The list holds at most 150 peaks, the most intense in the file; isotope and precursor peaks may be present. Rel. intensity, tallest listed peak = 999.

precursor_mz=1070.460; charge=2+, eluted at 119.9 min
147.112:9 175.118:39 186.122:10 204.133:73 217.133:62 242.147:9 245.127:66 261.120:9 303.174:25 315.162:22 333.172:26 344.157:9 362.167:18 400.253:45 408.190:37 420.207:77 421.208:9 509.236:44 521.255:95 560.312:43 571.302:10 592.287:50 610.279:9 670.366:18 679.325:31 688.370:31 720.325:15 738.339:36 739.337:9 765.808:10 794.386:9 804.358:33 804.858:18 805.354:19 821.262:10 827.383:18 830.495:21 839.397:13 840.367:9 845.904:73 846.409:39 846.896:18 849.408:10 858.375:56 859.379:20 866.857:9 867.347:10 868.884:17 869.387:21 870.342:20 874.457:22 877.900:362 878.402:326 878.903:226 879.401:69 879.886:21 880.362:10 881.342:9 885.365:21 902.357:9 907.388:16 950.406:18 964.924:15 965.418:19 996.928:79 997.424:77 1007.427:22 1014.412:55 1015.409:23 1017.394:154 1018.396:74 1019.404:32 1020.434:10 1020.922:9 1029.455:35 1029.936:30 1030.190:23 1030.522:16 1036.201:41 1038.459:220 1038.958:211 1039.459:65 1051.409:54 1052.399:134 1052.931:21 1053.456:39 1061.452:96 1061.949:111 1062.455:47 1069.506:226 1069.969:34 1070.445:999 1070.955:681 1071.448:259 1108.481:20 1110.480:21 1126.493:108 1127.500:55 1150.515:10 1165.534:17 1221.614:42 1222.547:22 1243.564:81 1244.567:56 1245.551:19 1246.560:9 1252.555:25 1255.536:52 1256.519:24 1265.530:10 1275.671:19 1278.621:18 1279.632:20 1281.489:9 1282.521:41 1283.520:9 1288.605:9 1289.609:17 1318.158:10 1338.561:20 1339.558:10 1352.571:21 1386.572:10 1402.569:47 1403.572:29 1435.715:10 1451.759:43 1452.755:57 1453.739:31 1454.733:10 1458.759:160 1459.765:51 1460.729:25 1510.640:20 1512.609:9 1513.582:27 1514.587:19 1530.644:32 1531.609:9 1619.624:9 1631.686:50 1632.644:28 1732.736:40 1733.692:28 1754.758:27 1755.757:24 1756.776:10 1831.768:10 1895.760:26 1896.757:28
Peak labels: no ion series assigned
Best match: none found
Neutral mass: 2138.905 Da

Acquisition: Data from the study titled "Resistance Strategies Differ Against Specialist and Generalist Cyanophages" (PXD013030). Sample details: organism: Synechococcus; treatment: cyanophage infection. Digestion was done with trypsin. Run on Q Exactive, fragmented with HCD.